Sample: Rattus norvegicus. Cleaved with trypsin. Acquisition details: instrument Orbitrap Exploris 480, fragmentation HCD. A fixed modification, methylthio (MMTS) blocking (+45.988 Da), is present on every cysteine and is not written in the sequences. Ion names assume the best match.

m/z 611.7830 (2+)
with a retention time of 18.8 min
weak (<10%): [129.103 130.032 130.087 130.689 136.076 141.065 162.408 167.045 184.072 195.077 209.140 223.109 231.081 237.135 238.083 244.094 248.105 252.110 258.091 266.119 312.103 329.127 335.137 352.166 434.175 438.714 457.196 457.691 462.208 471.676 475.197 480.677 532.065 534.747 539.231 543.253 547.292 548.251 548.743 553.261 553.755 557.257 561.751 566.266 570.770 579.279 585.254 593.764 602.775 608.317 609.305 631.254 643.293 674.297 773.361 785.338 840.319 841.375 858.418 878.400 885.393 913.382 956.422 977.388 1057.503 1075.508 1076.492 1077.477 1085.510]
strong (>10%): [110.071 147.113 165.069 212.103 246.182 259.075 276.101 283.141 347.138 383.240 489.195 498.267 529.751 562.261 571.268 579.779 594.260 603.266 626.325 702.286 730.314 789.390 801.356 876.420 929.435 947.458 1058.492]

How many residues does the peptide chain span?
Its length is 10 residues.

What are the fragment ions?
[(110.07, "H immonium"), (129.10, "y1-H2O"), (130.09, "y1-NH3"), (136.08, "Y immonium"), (147.11, "y1"), (209.14, "internal HV-CO"), (212.10, "b2-CH4SO"), (237.14, "internal HV"), (244.09, "internal QD"), (246.18, "y2"), (248.11, "a2"), (258.09, "b2-H2O"), (259.08, "b2-NH3"), (276.10, "b2"), (283.14, "b3-CH4SO"), (329.13, "b3-H2O"), (347.14, "b3"), (383.24, "y3"), (434.18, "b4"), (438.71, "y7 2+"), (480.68, "b8-NH3 2+"), (489.20, "b8 2+"), (498.27, "y4"), (529.75, "y9-NH3 2+"), (579.78, "p-CH4SO 2+"), (602.78, "p-H2O 2+"), (603.27, "p-NH3 2+"), (608.32, "y5-H2O"), (609.31, "y5-NH3"), (626.33, "y5"), (789.39, "y6"), (840.32, "b7"), (858.42, "y7-H2O"), (876.42, "y7"), (913.38, "b8-CH4SO"), (947.46, "y8"), (1057.50, "y9-H2O"), (1058.49, "y9-NH3"), (1075.51, "y9")]

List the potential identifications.
M(+15.99)QASYQDHVK
Est. probability: 99%
Close rivals: none

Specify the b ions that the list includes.
b2, b3, b4, b7 and b8.

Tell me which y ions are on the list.
y1, y2, y3, y4, y5, y6, y7, y8 and y9.

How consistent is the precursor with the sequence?
Referenced to the computed m/z of 611.7797, the error is +5.4 ppm.